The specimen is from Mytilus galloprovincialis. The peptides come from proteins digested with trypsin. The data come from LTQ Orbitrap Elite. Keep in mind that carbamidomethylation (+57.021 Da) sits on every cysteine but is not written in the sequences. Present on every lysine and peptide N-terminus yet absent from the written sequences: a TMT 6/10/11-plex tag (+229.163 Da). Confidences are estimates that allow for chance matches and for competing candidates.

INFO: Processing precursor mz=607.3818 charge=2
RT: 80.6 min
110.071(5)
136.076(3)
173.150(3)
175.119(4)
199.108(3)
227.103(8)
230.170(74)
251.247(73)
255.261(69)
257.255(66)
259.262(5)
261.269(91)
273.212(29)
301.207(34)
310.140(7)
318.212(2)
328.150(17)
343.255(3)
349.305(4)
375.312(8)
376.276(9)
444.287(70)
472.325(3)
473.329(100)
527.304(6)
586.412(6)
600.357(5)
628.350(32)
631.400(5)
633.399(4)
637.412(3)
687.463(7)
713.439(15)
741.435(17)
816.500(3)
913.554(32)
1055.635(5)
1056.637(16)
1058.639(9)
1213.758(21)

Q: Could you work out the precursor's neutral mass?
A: It comes to 1212.749 Da, via (m/z − 1.00728) × 2.

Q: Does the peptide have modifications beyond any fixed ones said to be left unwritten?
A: No.

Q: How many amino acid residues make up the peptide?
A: It contains 7 residues.

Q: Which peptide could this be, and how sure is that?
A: APETIPK (0.99)

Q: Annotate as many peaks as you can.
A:
ion	m/z
y1+	376.28
y2+	473.33
y3+	586.41
y4+	687.46
y5+	816.50
y6+	913.55
b1+	301.21
b3+	527.30
b4+	628.35
b5+	741.44
a1+	273.21
a4+	600.36
a5+	713.44
p+	1213.76
int. PET-H2O	310.14
int. PET	328.15
tag ion	230.17

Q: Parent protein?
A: DUF268 domain-containing protein (MGAL_10B052326, A0A8B6CV75), residues 96 to 102.

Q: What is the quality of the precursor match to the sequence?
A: The deviation from the calculated m/z of 607.3815 is +0.6 ppm.